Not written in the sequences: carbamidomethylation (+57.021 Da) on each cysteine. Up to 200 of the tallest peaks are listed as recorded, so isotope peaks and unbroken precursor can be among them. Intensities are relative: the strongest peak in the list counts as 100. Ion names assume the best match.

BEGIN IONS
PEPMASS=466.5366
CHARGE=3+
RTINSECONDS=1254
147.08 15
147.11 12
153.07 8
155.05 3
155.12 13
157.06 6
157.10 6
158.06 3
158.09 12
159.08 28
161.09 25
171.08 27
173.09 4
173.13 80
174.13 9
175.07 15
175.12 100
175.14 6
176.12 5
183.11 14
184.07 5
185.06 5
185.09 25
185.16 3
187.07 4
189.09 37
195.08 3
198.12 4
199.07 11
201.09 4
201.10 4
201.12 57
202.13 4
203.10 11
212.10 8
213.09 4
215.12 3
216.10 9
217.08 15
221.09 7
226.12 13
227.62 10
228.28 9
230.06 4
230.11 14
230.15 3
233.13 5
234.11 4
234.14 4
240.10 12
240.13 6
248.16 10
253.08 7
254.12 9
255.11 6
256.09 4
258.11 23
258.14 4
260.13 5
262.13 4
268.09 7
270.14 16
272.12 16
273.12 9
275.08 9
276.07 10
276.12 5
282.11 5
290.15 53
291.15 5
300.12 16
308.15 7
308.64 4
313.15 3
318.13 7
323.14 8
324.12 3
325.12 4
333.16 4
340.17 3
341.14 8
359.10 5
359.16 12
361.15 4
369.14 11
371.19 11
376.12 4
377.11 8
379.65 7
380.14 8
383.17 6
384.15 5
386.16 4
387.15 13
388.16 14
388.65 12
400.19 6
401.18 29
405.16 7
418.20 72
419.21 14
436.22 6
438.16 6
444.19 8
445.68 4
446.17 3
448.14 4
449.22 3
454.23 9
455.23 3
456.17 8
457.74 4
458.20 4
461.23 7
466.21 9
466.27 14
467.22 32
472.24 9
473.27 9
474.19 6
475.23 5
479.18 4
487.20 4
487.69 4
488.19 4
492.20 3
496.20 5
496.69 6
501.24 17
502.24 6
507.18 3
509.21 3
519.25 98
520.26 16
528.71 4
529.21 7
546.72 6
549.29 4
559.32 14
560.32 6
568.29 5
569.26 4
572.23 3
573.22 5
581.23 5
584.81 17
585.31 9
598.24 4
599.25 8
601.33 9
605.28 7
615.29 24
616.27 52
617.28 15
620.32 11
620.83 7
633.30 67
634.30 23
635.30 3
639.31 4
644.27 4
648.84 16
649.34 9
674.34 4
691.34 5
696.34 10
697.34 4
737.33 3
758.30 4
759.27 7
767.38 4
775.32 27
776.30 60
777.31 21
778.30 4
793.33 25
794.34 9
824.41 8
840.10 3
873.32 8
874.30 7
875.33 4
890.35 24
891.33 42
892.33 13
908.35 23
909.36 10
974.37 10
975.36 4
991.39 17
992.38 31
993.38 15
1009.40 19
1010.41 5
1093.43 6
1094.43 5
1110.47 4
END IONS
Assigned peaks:
y1	175.12
y2	290.15
y3	418.20
y4	519.25
y4++	260.13
y5	633.30
y6	793.33
y7	908.35
y8	1009.40
y10++	599.25
b2	201.12
b6	605.28
y1-NH3	158.09
y2-NH3	273.12
y3-H2O	400.19
y3-NH3	401.18
y3-NH3++	201.09
y4-H2O	501.24
y5-H2O	615.29
y5-NH3	616.27
y5-H2O++	308.15
y6-H2O	775.32
y6-NH3	776.30
y6-H2O++	388.16
y6-NH3++	388.65
y7-H2O	890.35
y7-NH3	891.33
y7-H2O++	445.68
y7-NH3++	446.17
y8-H2O	991.39
y8-NH3	992.38
y8-H2O++	496.20
y8-NH3++	496.69
y9-NH3	1093.43
y9-H2O++	546.72
b2-H2O	183.11
b3-H2O	270.14
b4-H2O	371.19
b5-H2O	472.24
a2	173.13
int(SS-CO)	147.08
int(SS-H2O)	157.06
int(ST-CO)	161.09
int(ST-H2O)	171.08
int(SS)	175.07
int(TT-H2O)	185.09
int(ST)	189.09
int(TD-H2O)	199.07
int(TT)	203.10
int(TQ-H2O)	212.10
int(NT)	216.10
int(TD)	217.08
int(TQ)	230.11
int(CN)	275.08
int(DC)	276.07
int(TTD-H2O)	300.12
int(TTD)	318.13
int(TDC-H2O)	359.10
int(TDC)	377.11
int(STTD)	405.16
a2 isotope	174.13
y1 isotope	176.12
b2 isotope	202.13
y2 isotope	291.15
y3 isotope	419.21
y4 isotope	520.26
y5-NH3 isotope	617.28
y5 isotope	634.30
y5 2nd isotope	635.30
y6-NH3 isotope	777.31
y6 isotope	794.34
y7-NH3 isotope	892.33
y7 isotope	909.36
y8-NH3 isotope	993.38
y8 isotope	1010.41
y9-NH3 isotope	1094.43
Interpretation: LSSTTDCNTQDR (99%)
Mass error: -0.6 ppm | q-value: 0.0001 | Neutral mass: 1396.588 Da | Order not fixed by the main ion series: L1-S2, S3-T4

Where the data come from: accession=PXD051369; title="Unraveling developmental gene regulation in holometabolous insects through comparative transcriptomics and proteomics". The sample was sourced from Bombyx mori. The sample: material: whole animal; time: egg, freshly laid (white); stage: egg. The digest was prepared with trypsin. Spectra from Orbitrap Exploris 480, fragmentation method HCD.